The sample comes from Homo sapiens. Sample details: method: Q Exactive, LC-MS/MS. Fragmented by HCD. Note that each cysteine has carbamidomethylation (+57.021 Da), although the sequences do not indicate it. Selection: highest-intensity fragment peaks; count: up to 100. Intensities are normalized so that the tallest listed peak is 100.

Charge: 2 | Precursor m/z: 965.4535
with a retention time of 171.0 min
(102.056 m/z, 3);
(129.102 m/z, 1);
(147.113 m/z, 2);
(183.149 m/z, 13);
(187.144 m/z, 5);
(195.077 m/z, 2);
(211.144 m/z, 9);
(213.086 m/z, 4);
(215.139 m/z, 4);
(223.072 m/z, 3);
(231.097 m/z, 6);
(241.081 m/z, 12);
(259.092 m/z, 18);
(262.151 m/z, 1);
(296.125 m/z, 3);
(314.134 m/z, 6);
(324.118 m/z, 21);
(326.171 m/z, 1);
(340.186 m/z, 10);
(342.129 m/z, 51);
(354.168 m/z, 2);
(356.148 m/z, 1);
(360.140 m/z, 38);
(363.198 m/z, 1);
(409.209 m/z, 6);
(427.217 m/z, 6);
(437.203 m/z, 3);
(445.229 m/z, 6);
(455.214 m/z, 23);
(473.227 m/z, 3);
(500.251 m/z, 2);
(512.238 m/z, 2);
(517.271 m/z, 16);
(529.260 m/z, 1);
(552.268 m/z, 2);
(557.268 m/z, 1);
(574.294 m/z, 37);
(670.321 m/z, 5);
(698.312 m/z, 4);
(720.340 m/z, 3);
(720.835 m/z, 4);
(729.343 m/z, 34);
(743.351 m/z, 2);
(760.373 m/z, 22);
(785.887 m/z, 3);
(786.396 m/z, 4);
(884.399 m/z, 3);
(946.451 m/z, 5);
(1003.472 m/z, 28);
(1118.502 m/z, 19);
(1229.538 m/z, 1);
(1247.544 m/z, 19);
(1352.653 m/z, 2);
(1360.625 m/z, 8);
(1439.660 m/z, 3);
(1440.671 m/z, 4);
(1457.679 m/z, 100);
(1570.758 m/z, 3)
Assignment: EETLPLEDGWWGPGTRS
Confidence in the match: very high
Modifications: none
Intensity explained: 87%
Bonds covered: 13 of 16
Source protein: Epoxide hydrolase 1 (EPHX1, P07099)
Protein positions: 24-40
Precursor neutral mass: 1928.892 Da
Residues whose order the peaks leave open: P13-G14, R16-S17
Fragment assignments:
102.056: a1+
183.149: internal-LP-CO
187.144: internal-TL-CO
211.144: internal-LP
215.139: internal-TL
231.097: a2+
241.081: b2-H2O+
259.092: b2+
262.151: y2+
340.186: internal-PLE
342.129: b3-H2O+
360.140: b3+
363.198: y3+
445.229: a4+
455.214: b4-H2O+
473.227: b4+
500.251: y5-NH3+
512.238: internal-PLEDG
517.271: y5+
552.268: b5-H2O+
557.268: y6-NH3+
574.294: y6+
698.312: internal-PLEDGW
720.340: y13-H2O++
720.835: y13-NH3++
729.343: y13++
743.351: y7-NH3+
760.373: y7+
785.887: y14++
946.451: y8+
1003.472: y9+
1118.502: y10+
1229.538: y11-H2O+
1247.544: y11+
1360.625: y12+
1439.660: y13-H2O+
1440.671: y13-H2O+ iso1
1457.679: y13+
1570.758: y14+